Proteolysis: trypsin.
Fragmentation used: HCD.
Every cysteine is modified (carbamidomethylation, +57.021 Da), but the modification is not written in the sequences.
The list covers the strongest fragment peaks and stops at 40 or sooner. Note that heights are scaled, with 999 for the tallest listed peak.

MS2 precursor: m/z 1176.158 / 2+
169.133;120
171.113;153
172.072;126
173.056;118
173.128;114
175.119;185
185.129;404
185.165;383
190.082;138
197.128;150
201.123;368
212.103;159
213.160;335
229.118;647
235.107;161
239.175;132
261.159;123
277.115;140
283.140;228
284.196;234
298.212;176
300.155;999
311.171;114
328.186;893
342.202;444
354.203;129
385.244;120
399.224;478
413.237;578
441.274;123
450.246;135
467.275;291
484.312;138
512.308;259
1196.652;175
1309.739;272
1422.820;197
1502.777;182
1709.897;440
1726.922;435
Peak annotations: 190.082 -> y2; 277.115 -> y3; 1726.922 -> y16; 213.160 -> b2; 328.186 -> b3; 441.274 -> b4; 512.308 -> b5; 172.072 -> y2-H2O; 173.056 -> y2-NH3; 1709.897 -> y16-NH3; 185.165 -> a2; 484.312 -> a5; 283.140 -> internal-PGQ; 298.212 -> internal-LAI; 300.155 -> internal-DLA; 311.171 -> internal-PVN; 342.202 -> internal-LDL; 413.237 -> internal-LDLA; 467.275 -> internal-PVNR
Proposed peptide: VLDLAIPVNRPGQLQSFLLSGN [45%] or VLDLAIPVNRPGQIQSFLLSGN [45%]
Observed mass: 2350.301 Da